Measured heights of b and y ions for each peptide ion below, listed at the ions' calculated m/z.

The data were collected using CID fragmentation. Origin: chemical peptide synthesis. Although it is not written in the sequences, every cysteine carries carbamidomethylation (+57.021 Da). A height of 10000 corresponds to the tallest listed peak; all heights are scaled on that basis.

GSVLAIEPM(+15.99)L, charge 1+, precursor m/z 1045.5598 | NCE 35
357.213(200) b4
376.190(10000) y3
428.250(500) b5
505.233(3401) y4
541.334(1100) b6
618.317(1801) y5
670.377(9702) b7
689.354(1300) y6
767.430(1000) b8
802.438(1899) y7
901.506(300) y8
914.465(7900) b9
988.538(500) y9

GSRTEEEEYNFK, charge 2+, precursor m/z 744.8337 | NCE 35
294.181(2500) y2
301.162(600) b3
402.210(300) b4
408.224(1801) y3
459.694(200) b8++
531.252(2100) b5
541.225(500) b9++
571.287(5000) y4
598.247(700) b10++
660.295(3301) b6
671.781(2300) b11++
672.807(600) y10++
700.330(2900) y5
716.323(400) y11++
789.337(4399) b7
829.373(2000) y6
918.380(10000) b8
958.415(1801) y7
1081.443(5898) b9
1087.458(500) y8
1188.505(1200) y9
1195.486(8398) b10
1342.555(4099) b11
1344.607(200) y10

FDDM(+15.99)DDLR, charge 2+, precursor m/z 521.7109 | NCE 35
175.119(3701) y1
259.632(500) y4++
263.103(2700) b2
288.203(10000) y2
333.150(500) y5++
378.130(1700) b3
390.663(2100) y6++
403.230(1600) y3
448.177(2200) y7++
525.165(200) b4
640.192(1400) b5
665.292(2000) y5
755.219(6001) b6
780.319(9399) y6
868.303(1801) b7
895.346(3301) y7

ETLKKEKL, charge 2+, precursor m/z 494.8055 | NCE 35
260.197(588) y2
379.760(1177) y6++
429.258(10000) b7++
430.284(2942) y7++
517.334(1765) y4
645.429(1177) y5
758.513(1177) y6

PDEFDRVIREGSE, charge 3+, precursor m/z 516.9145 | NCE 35
213.087(700) b2
342.130(300) b3
380.667(400) b6++
430.201(200) b7++
473.259(2100) y8++
530.773(700) y9++
577.258(300) y5
604.225(2200) b5
629.315(100) b10++
657.826(100) b11++
668.828(5801) y11++
690.342(300) y6
701.341(400) b12++
726.342(10000) y12++
789.410(300) y7

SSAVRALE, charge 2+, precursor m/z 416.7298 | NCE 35
148.060(3899) y1
175.071(3101) b2
246.108(1000) b3
261.145(1000) y2
286.661(100) b6++
329.698(6099) y6++
332.182(700) y3
343.203(2600) b7++
345.177(1600) b4
373.214(1300) y7++
488.283(4399) y4
501.278(1300) b5
572.315(1500) b6
587.351(4800) y5
658.388(10000) y6
685.399(9902) b7
745.420(300) y7

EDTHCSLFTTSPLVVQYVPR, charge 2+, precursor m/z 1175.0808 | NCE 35
371.240(548) y3
483.183(411) b4
534.303(1096) y4
629.861(137) y11++
643.214(959) b5
662.362(2739) y5
730.246(548) b6
753.919(274) y13++
761.430(3699) y6
843.330(1781) b7
844.403(2466) b15++
853.977(137) y15++
860.499(822) y7
973.583(1781) y8
989.964(137) b17++
990.399(2739) b8
1002.522(137) y17++
1039.499(274) b18++
1053.046(137) y18++
1070.636(5068) y9
1088.025(411) b19++
1091.446(1370) b9
1157.668(10000) y10
1192.494(685) b10
1258.715(2329) y11
1279.526(822) b11
1359.763(4795) y12
1489.663(685) b13
1506.832(3289) y13
1588.731(685) b14
1619.916(548) y14
1687.800(822) b15
1706.948(685) y15
1866.978(137) y16

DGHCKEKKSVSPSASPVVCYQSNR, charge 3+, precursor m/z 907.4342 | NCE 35
310.115(400) b3
376.194(400) y3
428.193(100) b7++
470.145(500) b4
492.240(100) b8++
504.252(400) y4
513.245(100) y8++
535.756(200) b9++
561.772(1500) y9++
585.290(800) b10++
598.240(300) b5
605.288(300) y10++
628.806(1600) b11++
640.806(200) y11++
667.316(1200) y5
677.333(300) b12++
720.849(500) b13++
727.283(500) b6
732.849(2400) y13++
756.367(2400) b14++
776.365(1500) y14++
799.883(6699) b15++
825.899(500) y15++
827.346(2900) y6
848.410(600) b16++
855.378(900) b7
869.415(8799) y16++
897.944(6001) b17++
926.415(2600) y7
933.462(600) y17++
947.478(1801) b18++
983.473(300) b8
997.510(1200) y18++
1025.483(700) y8
1027.493(600) b19++
1062.031(600) y19++
1070.505(200) b9
1109.025(500) b20++
1122.536(10000) y9
1126.079(700) y20++
1169.573(800) b10
1173.054(500) b21++
1206.094(500) y21++
1209.568(4099) y10
1216.570(200) b22++
1256.605(1300) b11
1273.592(400) b23++
1274.623(300) y22++
1280.605(900) y11
1367.637(500) y12
1464.690(2100) y13
1511.727(200) b14
1551.722(1000) y14
1598.759(400) b15
1737.823(200) y16

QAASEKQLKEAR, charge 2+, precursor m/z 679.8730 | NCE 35
246.156(10000) y2
372.188(5000) b7++
375.199(5000) y3
436.769(5000) y7++
503.294(2500) y4
580.325(7500) y10++
616.378(5000) y5
744.436(7500) y6
872.531(10000) y7
1001.574(2500) y8
1088.606(2500) y9
1113.590(7500) b10
1159.643(5000) y10

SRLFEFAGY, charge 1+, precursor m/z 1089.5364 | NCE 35
357.224(500) b3
457.208(400) y4
504.293(1700) b4
586.251(300) y5
633.336(10000) b5
733.319(400) y6
780.404(2100) b6
846.403(300) y7
851.441(2700) b7
908.462(8301) b8
1002.504(600) y8

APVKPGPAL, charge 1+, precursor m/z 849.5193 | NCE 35
268.166(400) b3
300.192(800) y3
357.213(300) y4
396.261(800) b4
454.266(10000) y5
493.313(200) b5
550.335(500) b6
582.361(3999) y6
647.388(100) b7
681.429(600) y7
718.425(1200) b8
778.482(200) y8

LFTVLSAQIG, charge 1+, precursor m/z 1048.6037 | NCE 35
461.276(200) b4
574.360(300) b5
588.335(200) y6
661.392(300) b6
687.404(200) y7
732.429(1000) b7
860.488(3799) b8
935.520(100) y9
973.572(10000) b9

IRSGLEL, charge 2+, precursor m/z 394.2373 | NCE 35
132.102(2400) y1
261.145(600) y2
264.169(200) b5++
270.192(1300) b2
328.690(2700) b6++
374.229(200) y3
414.246(100) b4
518.282(1801) y5
527.330(2700) b5
656.373(10000) b6
674.383(200) y6

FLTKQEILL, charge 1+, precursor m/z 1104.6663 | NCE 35
490.302(200) b4
618.361(900) b5
743.466(300) y6
747.404(1400) b6
844.514(600) y7
860.488(6499) b7
973.572(10000) b8